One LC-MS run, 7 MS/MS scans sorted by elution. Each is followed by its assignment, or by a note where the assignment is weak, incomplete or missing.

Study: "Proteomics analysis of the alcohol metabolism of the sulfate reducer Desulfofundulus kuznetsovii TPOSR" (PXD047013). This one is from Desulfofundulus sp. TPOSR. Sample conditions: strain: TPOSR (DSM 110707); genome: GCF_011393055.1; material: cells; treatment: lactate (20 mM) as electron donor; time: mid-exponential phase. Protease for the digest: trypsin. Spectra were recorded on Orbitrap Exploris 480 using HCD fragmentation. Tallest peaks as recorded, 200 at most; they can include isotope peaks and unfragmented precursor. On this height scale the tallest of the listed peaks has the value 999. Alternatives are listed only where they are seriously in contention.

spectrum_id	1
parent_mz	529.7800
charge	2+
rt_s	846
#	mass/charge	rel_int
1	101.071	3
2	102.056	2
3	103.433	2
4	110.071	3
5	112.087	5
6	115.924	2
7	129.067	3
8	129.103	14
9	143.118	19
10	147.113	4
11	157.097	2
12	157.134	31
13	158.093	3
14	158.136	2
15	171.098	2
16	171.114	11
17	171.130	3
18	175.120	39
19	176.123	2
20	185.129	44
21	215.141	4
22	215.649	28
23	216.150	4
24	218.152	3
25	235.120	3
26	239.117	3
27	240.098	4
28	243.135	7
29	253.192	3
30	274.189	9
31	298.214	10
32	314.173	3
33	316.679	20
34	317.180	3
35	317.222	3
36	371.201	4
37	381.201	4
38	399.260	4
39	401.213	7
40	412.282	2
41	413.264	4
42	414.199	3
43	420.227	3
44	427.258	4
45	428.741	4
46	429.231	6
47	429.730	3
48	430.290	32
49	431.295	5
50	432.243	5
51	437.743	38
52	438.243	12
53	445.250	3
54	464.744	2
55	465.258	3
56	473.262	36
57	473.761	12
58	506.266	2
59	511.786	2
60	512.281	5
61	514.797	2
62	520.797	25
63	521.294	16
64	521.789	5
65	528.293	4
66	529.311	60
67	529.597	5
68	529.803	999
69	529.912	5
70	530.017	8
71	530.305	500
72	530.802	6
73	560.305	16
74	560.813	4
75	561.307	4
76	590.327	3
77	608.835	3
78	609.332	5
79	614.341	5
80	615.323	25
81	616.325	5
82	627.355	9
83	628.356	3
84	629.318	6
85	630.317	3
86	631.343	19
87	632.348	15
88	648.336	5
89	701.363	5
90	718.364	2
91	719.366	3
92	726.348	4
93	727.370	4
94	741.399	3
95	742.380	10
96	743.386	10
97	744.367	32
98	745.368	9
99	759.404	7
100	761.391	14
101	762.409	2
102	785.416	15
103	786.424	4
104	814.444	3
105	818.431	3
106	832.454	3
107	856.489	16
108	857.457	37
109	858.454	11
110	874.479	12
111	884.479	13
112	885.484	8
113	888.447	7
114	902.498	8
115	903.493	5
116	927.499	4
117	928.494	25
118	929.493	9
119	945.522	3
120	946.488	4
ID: GLEQAGADVAK - probable, 90%
PTMs: none
Backbone bonds with an ion: 8 of 10
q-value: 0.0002
Source protein: Outer membrane protein TolC (SAMN02745219_00546, A0A1M6BZP4)
Peaks accounted for: 101.071 -> immonium Q, 102.056 -> immonium E, 129.103 -> y1-H2O, 143.118 -> a2, 147.113 -> y1, 171.114 -> b2, 218.152 -> y2, 243.135 -> y5-H2O²⁺, 317.222 -> y3, 371.201 -> y8-H2O²⁺, 432.243 -> y4, 560.305 -> y6, 561.307 -> y6 13C, 631.343 -> y7, 741.399 -> y8-H2O, 742.380 -> y8-NH3, 759.404 -> y8, 888.447 -> y9
Further peaks fit a co-eluting peptide: LALESDRVR (2+, m/z 529.80): 175.120 -> y1, 185.129 -> b2, 274.189 -> y2, 298.214 -> b3, 427.258 -> b4, 430.290 -> y3, 629.318 -> b6, 632.348 -> y5, 761.391 -> y6, 785.416 -> b7, 874.479 -> y7, 945.522 -> y8

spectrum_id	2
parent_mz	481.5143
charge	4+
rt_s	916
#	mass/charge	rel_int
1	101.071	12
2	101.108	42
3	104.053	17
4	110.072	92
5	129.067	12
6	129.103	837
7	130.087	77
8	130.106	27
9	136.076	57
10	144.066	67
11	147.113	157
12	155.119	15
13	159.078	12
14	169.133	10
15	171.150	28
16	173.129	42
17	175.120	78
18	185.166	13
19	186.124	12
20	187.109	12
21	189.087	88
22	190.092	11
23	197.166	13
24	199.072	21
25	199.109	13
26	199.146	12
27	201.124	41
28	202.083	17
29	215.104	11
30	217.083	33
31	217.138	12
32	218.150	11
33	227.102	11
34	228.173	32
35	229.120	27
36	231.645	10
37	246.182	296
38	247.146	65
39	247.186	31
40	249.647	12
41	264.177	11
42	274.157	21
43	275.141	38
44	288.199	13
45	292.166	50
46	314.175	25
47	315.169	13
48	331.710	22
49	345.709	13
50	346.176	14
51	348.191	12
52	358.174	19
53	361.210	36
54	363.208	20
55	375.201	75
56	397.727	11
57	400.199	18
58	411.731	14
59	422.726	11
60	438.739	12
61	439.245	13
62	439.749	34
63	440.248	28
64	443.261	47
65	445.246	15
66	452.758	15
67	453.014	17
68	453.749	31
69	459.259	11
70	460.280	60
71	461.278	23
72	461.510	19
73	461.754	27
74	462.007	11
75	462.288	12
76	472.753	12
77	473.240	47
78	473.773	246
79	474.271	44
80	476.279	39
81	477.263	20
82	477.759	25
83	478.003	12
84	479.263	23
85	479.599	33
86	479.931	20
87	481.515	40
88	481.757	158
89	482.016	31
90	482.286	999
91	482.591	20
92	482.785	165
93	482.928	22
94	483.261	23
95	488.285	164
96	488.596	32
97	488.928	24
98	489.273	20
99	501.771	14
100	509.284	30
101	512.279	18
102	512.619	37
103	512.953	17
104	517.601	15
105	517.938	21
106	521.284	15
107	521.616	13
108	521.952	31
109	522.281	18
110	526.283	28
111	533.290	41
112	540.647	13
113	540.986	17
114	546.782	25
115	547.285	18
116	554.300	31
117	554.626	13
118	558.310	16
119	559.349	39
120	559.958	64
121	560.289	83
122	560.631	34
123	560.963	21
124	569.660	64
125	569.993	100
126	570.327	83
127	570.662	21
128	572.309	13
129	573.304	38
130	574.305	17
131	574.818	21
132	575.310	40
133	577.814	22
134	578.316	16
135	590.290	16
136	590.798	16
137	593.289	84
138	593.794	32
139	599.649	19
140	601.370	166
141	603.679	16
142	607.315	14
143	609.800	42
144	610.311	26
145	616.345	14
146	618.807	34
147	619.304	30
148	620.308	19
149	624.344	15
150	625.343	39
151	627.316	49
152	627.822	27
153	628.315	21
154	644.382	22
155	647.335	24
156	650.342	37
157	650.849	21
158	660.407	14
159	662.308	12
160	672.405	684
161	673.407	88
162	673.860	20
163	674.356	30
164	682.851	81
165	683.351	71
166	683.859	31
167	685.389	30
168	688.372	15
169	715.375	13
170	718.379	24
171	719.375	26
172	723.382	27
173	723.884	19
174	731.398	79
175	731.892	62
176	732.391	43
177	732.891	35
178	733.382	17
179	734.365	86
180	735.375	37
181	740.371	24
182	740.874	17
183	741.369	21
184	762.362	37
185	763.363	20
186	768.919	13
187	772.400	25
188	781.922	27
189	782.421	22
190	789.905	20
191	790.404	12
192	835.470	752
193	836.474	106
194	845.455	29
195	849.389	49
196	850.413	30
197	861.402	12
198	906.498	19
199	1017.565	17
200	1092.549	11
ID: DTSLRVPHGESGKVVDVK - confident, 99%
PTMs: none
Backbone bonds with an ion: 14 of 17
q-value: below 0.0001
Source protein: DNA-directed RNA polymerase subunit beta (rpoB, A0A1M6LZP6)
Peaks accounted for: 101.108 -> immonium K, 110.072 -> immonium H, 129.103 -> y1-H2O, 130.087 -> y1-NH3, 130.106 -> y1-H2O 13C, 147.113 -> y1, 189.087 -> a2, 190.092 -> a2 13C, 199.072 -> b2-H2O, 217.083 -> b2, 228.173 -> y2-H2O, 246.182 -> y2, 247.186 -> y2 13C, 314.175 -> internal VVD, 361.210 -> y3, 452.758 -> y17⁴⁺, 453.749 -> b8²⁺, 460.280 -> y4, 461.278 -> y4 13C, 477.263 -> precursor-NH3⁴⁺, 481.515 -> precursor⁴⁺, 488.596 -> b14³⁺, 488.928 -> b14³⁺ 13C, 509.284 -> y10²⁺, 540.647 -> y15³⁺, 540.986 -> y15³⁺ 13C, 546.782 -> b10²⁺, 547.285 -> b10²⁺ 13C, 559.349 -> y5, 559.958 -> b16³⁺, 560.289 -> b16³⁺ 13C, 569.660 -> y16³⁺, 569.993 -> y16³⁺ 13C, 570.327 -> y16³⁺ 13C2, 570.662 -> y16³⁺ 13C3, 573.304 -> b5, 574.305 -> b5 13C, 577.814 -> y11²⁺, 578.316 -> y11²⁺ 13C, 590.290 -> b11²⁺, 609.800 -> b12-H2O²⁺, 618.807 -> b12²⁺, 619.304 -> b12²⁺ 13C, 682.851 -> b13²⁺, 683.351 -> b13²⁺ 13C, 683.859 -> b13²⁺ 13C2, 723.382 -> b14-H2O²⁺, 723.884 -> b14-H2O²⁺ 13C, 781.922 -> b15²⁺, 782.421 -> b15²⁺ 13C, 1017.565 -> y10, 1092.549 -> b10

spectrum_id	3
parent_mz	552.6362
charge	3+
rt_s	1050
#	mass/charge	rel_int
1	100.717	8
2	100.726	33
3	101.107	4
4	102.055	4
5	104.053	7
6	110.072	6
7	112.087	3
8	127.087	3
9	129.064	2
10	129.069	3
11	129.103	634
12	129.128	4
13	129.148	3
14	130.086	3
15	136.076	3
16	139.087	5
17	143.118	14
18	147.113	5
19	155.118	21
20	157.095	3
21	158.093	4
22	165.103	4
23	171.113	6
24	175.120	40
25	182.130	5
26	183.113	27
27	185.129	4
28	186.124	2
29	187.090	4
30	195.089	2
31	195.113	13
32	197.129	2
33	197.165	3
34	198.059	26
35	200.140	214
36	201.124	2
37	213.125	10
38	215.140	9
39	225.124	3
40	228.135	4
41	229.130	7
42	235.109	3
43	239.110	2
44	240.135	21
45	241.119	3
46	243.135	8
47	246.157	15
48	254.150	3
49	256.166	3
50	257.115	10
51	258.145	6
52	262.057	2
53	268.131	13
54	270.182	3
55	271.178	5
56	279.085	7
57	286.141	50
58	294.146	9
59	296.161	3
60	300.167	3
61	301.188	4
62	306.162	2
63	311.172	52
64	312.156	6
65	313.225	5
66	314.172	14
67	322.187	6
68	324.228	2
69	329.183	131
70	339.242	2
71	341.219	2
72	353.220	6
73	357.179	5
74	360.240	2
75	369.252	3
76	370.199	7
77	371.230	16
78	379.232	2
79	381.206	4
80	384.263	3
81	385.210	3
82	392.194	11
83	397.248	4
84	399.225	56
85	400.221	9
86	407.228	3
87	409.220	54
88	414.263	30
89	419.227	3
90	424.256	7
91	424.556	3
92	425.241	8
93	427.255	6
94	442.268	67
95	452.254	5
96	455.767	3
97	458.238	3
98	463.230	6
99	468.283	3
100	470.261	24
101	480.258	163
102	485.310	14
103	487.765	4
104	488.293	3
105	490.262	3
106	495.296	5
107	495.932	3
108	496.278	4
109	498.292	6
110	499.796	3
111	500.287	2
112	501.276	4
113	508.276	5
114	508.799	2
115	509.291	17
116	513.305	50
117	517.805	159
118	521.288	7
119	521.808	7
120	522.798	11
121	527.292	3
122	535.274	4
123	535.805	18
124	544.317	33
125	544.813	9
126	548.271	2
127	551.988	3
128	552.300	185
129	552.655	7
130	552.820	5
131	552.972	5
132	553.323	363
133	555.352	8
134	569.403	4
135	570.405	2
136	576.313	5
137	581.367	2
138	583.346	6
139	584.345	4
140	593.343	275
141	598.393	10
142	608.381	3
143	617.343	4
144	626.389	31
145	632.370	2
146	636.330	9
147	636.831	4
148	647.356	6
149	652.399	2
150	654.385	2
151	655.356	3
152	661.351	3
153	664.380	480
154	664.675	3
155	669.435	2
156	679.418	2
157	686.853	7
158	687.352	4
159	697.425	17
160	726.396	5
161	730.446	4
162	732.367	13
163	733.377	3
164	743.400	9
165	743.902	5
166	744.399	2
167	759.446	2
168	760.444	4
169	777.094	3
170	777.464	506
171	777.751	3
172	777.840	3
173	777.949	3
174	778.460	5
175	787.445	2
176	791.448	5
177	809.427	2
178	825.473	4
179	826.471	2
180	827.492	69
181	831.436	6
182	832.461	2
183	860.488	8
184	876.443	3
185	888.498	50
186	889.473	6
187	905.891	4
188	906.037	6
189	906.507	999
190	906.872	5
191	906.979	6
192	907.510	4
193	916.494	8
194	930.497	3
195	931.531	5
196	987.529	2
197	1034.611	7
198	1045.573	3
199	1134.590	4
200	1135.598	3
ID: AVLTHGFVVDEQGRK - possible, 60%
Peaks accounted for: 101.107 -> immonium K, 102.055 -> immonium E, 110.072 -> immonium H, 112.087 -> immonium R-NH3, 129.103 -> y1-H2O, 130.086 -> y1-NH3, 143.118 -> a2, 147.113 -> y1, 171.113 -> b2, 300.167 -> y5-H2O²⁺, 314.172 -> internal VVD, 360.240 -> y3, 409.220 -> internal LTHG, 458.238 -> y12³⁺, 488.293 -> y4, 495.932 -> y13³⁺, 617.343 -> y5, 636.330 -> y11²⁺, 636.831 -> y11²⁺ 13C, 686.853 -> y12²⁺, 687.352 -> y12²⁺ 13C, 726.396 -> b7, 732.367 -> y6, 743.400 -> y13²⁺, 743.902 -> y13²⁺ 13C, 744.399 -> y13²⁺ 13C2, 825.473 -> b8, 826.471 -> b8 13C, 831.436 -> y7, 906.507 -> b9-H2O, 907.510 -> b9-H2O 13C, 930.497 -> y8, 1134.590 -> y10, 1135.598 -> y10 13C

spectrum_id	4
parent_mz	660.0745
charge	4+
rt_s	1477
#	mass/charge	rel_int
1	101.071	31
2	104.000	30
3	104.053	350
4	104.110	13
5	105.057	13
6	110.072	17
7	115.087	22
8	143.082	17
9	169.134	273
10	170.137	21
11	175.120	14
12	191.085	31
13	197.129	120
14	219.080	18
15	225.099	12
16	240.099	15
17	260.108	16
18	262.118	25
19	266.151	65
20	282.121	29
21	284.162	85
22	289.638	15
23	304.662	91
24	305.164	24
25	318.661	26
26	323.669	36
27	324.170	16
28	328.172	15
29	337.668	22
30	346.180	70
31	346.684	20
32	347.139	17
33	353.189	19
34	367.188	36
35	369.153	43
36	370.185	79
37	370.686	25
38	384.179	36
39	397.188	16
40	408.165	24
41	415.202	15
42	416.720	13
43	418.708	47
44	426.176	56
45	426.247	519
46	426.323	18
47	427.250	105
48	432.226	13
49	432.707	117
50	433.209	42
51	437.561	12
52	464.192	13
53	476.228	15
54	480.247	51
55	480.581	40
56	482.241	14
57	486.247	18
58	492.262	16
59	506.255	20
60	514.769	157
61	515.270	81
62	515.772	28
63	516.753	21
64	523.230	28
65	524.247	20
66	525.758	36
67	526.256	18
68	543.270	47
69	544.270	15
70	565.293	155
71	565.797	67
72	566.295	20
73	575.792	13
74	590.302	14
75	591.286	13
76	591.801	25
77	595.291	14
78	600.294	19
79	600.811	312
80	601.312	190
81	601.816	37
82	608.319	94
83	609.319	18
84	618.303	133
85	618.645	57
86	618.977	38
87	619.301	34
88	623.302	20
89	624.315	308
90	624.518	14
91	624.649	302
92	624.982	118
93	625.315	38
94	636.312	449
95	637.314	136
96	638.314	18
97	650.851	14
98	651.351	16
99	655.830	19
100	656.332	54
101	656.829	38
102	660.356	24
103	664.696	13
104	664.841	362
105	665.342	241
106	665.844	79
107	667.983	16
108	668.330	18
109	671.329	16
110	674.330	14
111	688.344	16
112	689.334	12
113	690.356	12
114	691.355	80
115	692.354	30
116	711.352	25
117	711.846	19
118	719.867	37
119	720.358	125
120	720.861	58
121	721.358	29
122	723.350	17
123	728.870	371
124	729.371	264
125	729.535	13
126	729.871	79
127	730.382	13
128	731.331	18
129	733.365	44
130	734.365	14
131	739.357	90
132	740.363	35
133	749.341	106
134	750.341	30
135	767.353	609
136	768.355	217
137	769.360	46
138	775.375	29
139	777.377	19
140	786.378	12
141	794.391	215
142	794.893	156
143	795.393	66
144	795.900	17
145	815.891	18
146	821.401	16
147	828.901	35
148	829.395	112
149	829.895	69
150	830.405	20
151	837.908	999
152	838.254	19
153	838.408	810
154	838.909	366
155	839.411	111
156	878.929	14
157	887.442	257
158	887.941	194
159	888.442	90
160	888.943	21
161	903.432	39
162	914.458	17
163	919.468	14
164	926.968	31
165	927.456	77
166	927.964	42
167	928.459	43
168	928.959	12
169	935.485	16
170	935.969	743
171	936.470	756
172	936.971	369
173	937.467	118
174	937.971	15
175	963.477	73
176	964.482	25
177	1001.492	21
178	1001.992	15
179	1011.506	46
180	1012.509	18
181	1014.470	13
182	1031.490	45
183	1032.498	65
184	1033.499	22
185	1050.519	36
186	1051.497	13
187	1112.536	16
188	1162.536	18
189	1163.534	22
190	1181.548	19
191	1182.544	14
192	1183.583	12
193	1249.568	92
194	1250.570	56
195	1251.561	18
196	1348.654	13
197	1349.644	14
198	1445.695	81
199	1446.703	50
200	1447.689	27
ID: GSHSGPLMPVSMQQATPSRFDGPPR - confident, 99%
PTMs: none
Backbone bonds with an ion: 17 of 24
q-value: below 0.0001
Source protein: Fructose-1,6-bisphosphate aldolase/phosphatase (fbp, A0A1M6EZI1)
Peaks accounted for: 101.071 -> immonium Q, 104.053 -> immonium M, 105.057 -> immonium M 13C, 110.072 -> immonium H, 169.134 -> internal PV-CO, 170.137 -> internal PV-CO 13C, 175.120 -> y1, 191.085 -> internal SM-CO, 197.129 -> internal PV, 219.080 -> internal SM, 225.099 -> internal SH, 260.108 -> internal MQ, 262.118 -> b6²⁺, 266.151 -> internal PVS-H2O, 282.121 -> b3, 284.162 -> internal PVS, 318.661 -> b7²⁺, 328.172 -> internal MPV, 347.139 -> internal SMQ, 369.153 -> b4, 384.179 -> b8²⁺, 408.165 -> b5-H2O, 415.202 -> internal MPVS, 426.176 -> b5, 426.247 -> y4, 427.250 -> y4 13C, 432.707 -> b9²⁺, 433.209 -> b9²⁺ 13C, 476.228 -> internal RFDG, 482.241 -> b10²⁺, 486.247 -> y13³⁺, 506.255 -> y9-NH3²⁺, 514.769 -> y9²⁺, 515.270 -> y9²⁺ 13C, 515.772 -> y9²⁺ 13C2, 516.753 -> b11-H2O²⁺, 523.230 -> b6, 524.247 -> y5-NH3, 525.758 -> b11²⁺, 526.256 -> b11²⁺ 13C, 565.293 -> y10²⁺, 565.797 -> y10²⁺ 13C, 566.295 -> y10²⁺ 13C2, 591.801 -> y11-H2O²⁺, 600.811 -> y11²⁺, 601.312 -> y11²⁺ 13C, 601.816 -> y11²⁺ 13C2, 608.319 -> a7, 609.319 -> a7 13C, 618.303 -> b7-H2O, 619.301 -> b7-H2O 13C, 624.315 -> y17³⁺, 624.649 -> y17³⁺ 13C, 624.982 -> y17³⁺ 13C2, 625.315 -> y17³⁺ 13C3, 636.312 -> b7, 637.314 -> b7 13C, 638.314 -> b7 13C2, 655.830 -> y12-H2O²⁺, 656.332 -> y12-NH3²⁺, 656.829 -> y12-NH3²⁺ 13C, 664.841 -> y12²⁺, 665.342 -> y12²⁺ 13C, 665.844 -> y12²⁺ 13C2, 688.344 -> y6, 719.867 -> y13-H2O²⁺, 720.358 -> y13-NH3²⁺, 720.861 -> y13-NH3²⁺ 13C, 721.358 -> y13-NH3²⁺ 13C2, 728.870 -> y13²⁺, 729.371 -> y13²⁺ 13C, 729.871 -> y13²⁺ 13C2, 739.357 -> a8, 740.363 -> a8 13C, 749.341 -> b8-H2O, 750.341 -> b8-H2O 13C, 767.353 -> b8, 768.355 -> b8 13C, 769.360 -> b8 13C2, 794.391 -> y14²⁺, 794.893 -> y14²⁺ 13C, 795.393 -> y14²⁺ 13C2, 795.900 -> y14²⁺ 13C3, 828.901 -> y15-H2O²⁺, 829.395 -> y15-NH3²⁺, 829.895 -> y15-NH3²⁺ 13C, 837.908 -> y15²⁺, 838.408 -> y15²⁺ 13C, 838.909 -> y15²⁺ 13C2, 839.411 -> y15²⁺ 13C3, 878.929 -> y16-NH3²⁺, 887.442 -> y16²⁺, 887.941 -> y16²⁺ 13C, 888.442 -> y16²⁺ 13C2, 888.943 -> y16²⁺ 13C3, 914.458 -> y8-NH3, 926.968 -> y17-H2O²⁺, 927.456 -> y17-NH3²⁺, 927.964 -> y17-NH3²⁺ 13C, 928.459 -> y17-NH3²⁺ 13C2, 928.959 -> y17-NH3²⁺ 13C3, 935.485 -> a10, 935.969 -> y17²⁺, 936.470 -> y17²⁺ 13C, 936.971 -> y17²⁺ 13C2, 937.467 -> y17²⁺ 13C3, 963.477 -> b10, 964.482 -> b10 13C, 1001.492 -> y18²⁺, 1001.992 -> y18²⁺ 13C, 1011.506 -> y9-NH3, 1012.509 -> y9-NH3 13C, 1032.498 -> b11-H2O, 1033.499 -> b11-H2O 13C, 1163.534 -> b12-H2O, 1181.548 -> b12, 1182.544 -> b12 13C, 1183.583 -> y11-NH3

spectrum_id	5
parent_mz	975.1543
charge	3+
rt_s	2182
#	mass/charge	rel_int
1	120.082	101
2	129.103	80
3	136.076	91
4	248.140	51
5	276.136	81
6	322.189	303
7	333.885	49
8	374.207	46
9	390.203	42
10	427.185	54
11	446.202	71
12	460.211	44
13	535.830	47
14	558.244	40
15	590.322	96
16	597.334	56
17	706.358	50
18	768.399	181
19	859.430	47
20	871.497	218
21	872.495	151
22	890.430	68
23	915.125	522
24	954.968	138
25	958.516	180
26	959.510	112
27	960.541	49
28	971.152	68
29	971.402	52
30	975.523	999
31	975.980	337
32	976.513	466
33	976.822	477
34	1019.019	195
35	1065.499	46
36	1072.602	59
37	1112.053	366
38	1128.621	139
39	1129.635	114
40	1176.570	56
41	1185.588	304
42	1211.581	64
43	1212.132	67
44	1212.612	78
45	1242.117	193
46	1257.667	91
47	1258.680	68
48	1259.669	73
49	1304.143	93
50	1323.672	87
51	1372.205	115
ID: QFLGQM(+15.99)DKPDVDYIEGLSPAISIDQK - probable, 90%
PTMs: oxidation on M6
Backbone bonds with an ion: 7 of 25
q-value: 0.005
Peaks accounted for: 120.082 -> immonium F, 129.103 -> y1-H2O, 136.076 -> immonium Y, 248.140 -> a2, 276.136 -> b2, 390.203 -> y3, 427.185 -> internal PDVD, 590.322 -> y5, 871.497 -> y8, 872.495 -> y8 13C, 958.516 -> y9, 1128.621 -> y11, 1129.635 -> y11 13C, 1257.667 -> y12, 1258.680 -> y12 13C

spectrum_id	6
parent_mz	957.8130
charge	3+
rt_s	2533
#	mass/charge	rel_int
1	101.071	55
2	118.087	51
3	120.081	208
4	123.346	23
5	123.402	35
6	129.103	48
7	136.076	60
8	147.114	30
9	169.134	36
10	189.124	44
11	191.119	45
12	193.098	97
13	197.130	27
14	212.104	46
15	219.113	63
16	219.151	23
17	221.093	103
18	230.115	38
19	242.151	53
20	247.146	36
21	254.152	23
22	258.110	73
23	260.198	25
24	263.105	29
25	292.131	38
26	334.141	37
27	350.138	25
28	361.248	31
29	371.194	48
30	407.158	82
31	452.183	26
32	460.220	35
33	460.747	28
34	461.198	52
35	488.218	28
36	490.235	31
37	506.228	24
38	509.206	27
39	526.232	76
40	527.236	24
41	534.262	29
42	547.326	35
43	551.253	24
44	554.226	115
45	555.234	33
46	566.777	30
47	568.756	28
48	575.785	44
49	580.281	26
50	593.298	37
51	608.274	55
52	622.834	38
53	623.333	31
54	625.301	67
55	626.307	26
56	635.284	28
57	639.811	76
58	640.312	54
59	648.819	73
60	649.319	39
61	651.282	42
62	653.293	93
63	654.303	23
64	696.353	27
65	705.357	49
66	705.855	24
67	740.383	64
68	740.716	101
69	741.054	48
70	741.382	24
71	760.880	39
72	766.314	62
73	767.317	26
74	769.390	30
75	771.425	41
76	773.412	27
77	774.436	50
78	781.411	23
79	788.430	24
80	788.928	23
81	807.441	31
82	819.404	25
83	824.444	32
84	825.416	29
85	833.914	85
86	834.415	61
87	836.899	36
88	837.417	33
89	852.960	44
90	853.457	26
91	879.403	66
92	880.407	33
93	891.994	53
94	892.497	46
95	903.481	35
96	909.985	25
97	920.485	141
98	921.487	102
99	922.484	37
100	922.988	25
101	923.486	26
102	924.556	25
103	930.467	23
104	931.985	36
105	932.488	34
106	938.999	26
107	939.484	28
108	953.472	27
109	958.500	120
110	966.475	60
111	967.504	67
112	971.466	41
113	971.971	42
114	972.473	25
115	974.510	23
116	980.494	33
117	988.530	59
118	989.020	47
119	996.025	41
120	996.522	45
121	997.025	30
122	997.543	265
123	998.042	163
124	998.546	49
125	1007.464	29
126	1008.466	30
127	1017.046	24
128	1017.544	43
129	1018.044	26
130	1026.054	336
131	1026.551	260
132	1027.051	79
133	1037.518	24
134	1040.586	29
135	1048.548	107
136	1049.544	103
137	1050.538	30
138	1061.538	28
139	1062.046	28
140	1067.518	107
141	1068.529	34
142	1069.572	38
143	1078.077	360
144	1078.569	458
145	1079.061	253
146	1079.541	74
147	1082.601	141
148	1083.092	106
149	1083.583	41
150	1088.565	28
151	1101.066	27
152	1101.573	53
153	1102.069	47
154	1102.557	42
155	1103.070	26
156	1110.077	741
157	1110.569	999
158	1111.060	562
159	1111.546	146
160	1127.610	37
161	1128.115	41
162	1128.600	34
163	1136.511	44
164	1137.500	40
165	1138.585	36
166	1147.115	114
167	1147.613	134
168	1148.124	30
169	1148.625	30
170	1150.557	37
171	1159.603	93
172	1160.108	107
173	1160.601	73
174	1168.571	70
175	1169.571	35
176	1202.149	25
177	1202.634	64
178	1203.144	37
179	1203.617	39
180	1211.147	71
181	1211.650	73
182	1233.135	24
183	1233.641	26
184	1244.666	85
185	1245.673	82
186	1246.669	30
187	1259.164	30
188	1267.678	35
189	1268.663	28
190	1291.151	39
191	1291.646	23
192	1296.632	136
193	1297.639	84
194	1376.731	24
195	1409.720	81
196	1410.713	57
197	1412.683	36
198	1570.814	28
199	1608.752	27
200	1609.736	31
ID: GYADFVPMGASTIPLRGSEDIM(+15.99)WTIK - probable, 90%
PTMs: oxidation on M22
Backbone bonds with an ion: 15 of 25
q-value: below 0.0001
Source protein: Dissimilatory adenylylsulfate reductase beta subunit (SAMN02745219_03057, A0A1M6L4Y0)
Peaks accounted for: 120.081 -> immonium F, 129.103 -> y1-H2O, 136.076 -> immonium Y, 147.114 -> y1, 193.098 -> a2, 221.093 -> b2, 260.198 -> y2, 292.131 -> b3, 334.141 -> internal ADF, 350.138 -> internal YAD, 361.248 -> y3, 407.158 -> b4, 526.232 -> a5, 527.236 -> a5 13C, 547.326 -> y4, 554.226 -> b5, 555.234 -> b5 13C, 625.301 -> a6, 626.307 -> a6 13C, 635.284 -> b6-H2O, 653.293 -> b6, 781.411 -> y13²⁺, 807.441 -> y6, 931.985 -> y16²⁺, 932.488 -> y16²⁺ 13C, 966.475 -> b19-H2O²⁺, 967.504 -> y17²⁺, 996.025 -> y18²⁺, 996.522 -> y18²⁺ 13C, 997.025 -> y18²⁺ 13C2, 1061.538 -> y19²⁺, 1062.046 -> y19²⁺ 13C, 1101.066 -> y20-H2O²⁺, 1101.573 -> y20-NH3²⁺, 1102.069 -> y20-NH3²⁺ 13C, 1110.077 -> y20²⁺, 1110.569 -> y20²⁺ 13C, 1127.610 -> y21-CH4SO²⁺, 1128.115 -> y21-CH4SO²⁺ 13C, 1159.603 -> y21²⁺, 1160.108 -> y21²⁺ 13C, 1160.601 -> y21²⁺ 13C2, 1233.135 -> y22²⁺, 1233.641 -> y22²⁺ 13C

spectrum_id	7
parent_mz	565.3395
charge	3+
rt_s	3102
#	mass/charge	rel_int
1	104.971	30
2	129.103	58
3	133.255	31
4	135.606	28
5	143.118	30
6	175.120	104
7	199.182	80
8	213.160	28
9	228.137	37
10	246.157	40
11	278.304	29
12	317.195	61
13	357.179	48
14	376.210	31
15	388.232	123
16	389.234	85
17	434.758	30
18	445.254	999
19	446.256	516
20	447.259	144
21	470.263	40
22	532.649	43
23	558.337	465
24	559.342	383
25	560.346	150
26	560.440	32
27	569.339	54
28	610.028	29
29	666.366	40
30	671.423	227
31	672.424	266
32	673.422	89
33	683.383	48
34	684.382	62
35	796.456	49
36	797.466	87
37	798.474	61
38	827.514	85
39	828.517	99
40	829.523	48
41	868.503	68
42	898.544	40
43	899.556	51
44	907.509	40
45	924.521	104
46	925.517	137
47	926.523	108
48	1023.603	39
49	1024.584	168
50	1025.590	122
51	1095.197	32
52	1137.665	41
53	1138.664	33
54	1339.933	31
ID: VGGLEIGGLAGVILGAAAR - confident, 99%
PTMs: none
Backbone bonds with an ion: 12 of 18
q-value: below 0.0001
Source protein: Nicotinate-nucleotide--dimethylbenzimidazole phosphoribosyltransferase (cobT, A0A1M6EZJ1)
Peaks accounted for: 129.103 -> a2, 175.120 -> y1, 213.160 -> internal VI, 228.137 -> internal GGL, 246.157 -> y2, 317.195 -> y3, 357.179 -> internal GGLE, 388.232 -> y4, 445.254 -> y5, 446.256 -> y5 13C, 447.259 -> y5 13C2, 558.337 -> y6, 569.339 -> b6, 671.423 -> y7, 683.383 -> b8, 796.456 -> b9, 827.514 -> y9, 898.544 -> y10, 924.521 -> b11